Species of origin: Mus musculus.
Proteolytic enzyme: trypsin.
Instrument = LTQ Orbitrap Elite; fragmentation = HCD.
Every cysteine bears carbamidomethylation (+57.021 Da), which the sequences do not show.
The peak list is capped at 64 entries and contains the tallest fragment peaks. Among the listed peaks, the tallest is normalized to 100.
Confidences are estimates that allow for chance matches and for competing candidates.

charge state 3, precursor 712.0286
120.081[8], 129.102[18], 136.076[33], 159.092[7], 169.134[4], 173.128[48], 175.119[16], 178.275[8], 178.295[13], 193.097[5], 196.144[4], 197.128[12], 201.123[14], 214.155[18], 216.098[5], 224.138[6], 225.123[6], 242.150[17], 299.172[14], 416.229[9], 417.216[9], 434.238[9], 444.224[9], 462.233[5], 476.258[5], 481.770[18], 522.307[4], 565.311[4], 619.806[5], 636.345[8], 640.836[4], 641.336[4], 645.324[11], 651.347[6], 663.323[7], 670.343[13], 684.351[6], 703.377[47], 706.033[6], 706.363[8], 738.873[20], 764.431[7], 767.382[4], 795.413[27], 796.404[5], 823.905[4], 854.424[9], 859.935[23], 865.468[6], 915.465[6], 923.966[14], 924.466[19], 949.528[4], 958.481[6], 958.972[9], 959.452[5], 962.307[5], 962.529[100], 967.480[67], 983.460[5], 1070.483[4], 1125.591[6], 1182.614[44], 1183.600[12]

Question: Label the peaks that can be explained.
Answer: Imm-Y = 136.076; a2 = 173.128; y1 = 175.119; b2 = 201.123; internal SQ = 216.098; b8(2+) = 476.258; y4 = 565.311; y5 = 636.345; b11(2+) = 640.836; b11(2+) M+1 = 641.336; y16(3+) = 645.324; y11(2+) = 670.343; b12(2+) = 684.351; parent-H2O(3+) = 706.033; parent-NH3(3+) = 706.363; y12(2+) = 738.873; y6 = 767.382; y7 = 854.424; y14(2+) = 859.935; y15-NH3(2+) = 915.465; y15(2+) = 923.966; y15(2+) M+1 = 924.466; y16-H2O(2+) = 958.481; y16-NH3(2+) = 958.972; y16(2+) = 967.480; y8 = 983.460; y9 = 1070.483

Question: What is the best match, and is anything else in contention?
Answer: SLSQEIHRLSESMAQVYR
Chance of being right: 99%
Competing matches: none found
Probable co-eluting peptide: QLGYPTLEAYLR (2+), giving b2 = 242.150; b3 = 299.172; b4 = 462.233; y4 = 522.307; y5 = 651.347; y6 = 764.431; y8 = 962.529; y9 = 1125.591; y10 = 1182.614